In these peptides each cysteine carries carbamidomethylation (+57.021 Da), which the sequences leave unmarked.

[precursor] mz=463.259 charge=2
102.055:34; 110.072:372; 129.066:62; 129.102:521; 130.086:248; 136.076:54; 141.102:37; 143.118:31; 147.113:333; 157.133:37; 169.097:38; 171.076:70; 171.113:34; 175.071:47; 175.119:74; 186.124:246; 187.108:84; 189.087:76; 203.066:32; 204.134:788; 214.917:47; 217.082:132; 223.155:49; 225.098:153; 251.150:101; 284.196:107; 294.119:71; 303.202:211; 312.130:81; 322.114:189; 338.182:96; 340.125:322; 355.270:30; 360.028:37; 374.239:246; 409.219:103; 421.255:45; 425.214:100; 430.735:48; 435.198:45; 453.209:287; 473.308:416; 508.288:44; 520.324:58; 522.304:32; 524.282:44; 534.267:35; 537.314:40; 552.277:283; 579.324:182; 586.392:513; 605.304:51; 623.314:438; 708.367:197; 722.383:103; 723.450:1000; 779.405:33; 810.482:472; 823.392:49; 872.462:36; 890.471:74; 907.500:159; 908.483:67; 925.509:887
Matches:
1. SDHIVVQK [0.75]
2. SDHLIAAAK [0.20]
The evidence is split between these peptides.
Measured neutral mass: 924.503 Da
Identified fragments under the best match:
147.113,y(1) +K
374.239,y(3) +VQ
473.308,y(4) +V
586.392,y(5) +I
723.450,y(6) +H
203.066,b(2) +SD
340.125,b(3) +H
453.209,b(4) +I
552.277,b(5) +V
779.405,b(7) +VQ
129.102,y(1)-H2O
130.086,y(1)-NH3
322.114,b(3)-H2O
435.198,b(4)-H2O
534.267,b(5)-H2O
175.071,a(2)
312.130,a(3)
425.214,a(4)
524.282,a(5)
925.509,prec
223.155,int HI-CO
251.150,int HI
110.072,H immonium

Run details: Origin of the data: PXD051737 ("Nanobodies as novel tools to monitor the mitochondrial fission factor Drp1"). Organism: Homo sapiens. The sample: strain: U2OS; material: cell lysate pull-down (bound fraction); extract: nanotrap immunoprecipitation. Enzyme: trypsin. The mass spectrometer was Q Exactive HF. Peaks come from MaxQuant's processed lists, in which most multiply charged fragments are given as 1+.